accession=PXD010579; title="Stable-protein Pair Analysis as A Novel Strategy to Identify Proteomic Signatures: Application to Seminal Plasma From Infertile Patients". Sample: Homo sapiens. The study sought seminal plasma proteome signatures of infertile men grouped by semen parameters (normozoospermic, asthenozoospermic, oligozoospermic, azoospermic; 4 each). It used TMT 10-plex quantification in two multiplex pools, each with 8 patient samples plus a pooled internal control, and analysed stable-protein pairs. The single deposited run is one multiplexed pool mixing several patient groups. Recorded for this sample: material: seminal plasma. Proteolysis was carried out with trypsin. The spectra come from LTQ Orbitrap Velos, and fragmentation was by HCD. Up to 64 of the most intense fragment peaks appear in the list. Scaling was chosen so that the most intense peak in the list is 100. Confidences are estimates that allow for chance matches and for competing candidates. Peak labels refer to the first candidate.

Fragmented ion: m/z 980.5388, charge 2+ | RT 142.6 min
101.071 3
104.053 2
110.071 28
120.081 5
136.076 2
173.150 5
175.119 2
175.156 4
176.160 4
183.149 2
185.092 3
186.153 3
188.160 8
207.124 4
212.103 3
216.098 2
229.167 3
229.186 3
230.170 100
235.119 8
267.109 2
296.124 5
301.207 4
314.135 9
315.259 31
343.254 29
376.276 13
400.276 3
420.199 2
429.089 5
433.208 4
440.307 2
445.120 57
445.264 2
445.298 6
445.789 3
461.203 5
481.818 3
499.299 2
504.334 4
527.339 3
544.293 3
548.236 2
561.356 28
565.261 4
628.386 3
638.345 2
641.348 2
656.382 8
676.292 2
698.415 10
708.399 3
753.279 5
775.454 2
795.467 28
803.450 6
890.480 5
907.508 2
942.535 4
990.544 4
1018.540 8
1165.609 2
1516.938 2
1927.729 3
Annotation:
376.276 y1+
504.334 y2+
561.356 y3+
698.415 y4+
795.467 y5+
942.535 y6+
343.254 b1+
440.307 b2+
527.339 b3+
656.382 b4+
803.450 b5+
890.480 b6+
1018.540 b7+
1165.609 b8+
315.259 a1+
628.386 a4+
775.454 a5+
990.544 a7+
185.092 int. PS
207.124 int. PH-CO
216.098 int. SQ
235.119 int. PH
296.124 int. PSE-H2O
314.135 int. PSE
420.199 int. PHGQ
461.203 int. PSEF
548.236 int. PSEFS
676.292 int. PSEFSQ
101.071 imm Q
110.071 imm H
120.081 imm F
230.170 intact tag
Shortlist:
1. [+229.1629]-LPSEFSQFPHGQK[+229.1629] 99%
Chemical formula: C85[13C]8H140N20[15N]2O24
Bonds covered: 12 of 12
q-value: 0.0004
Species: Homo sapiens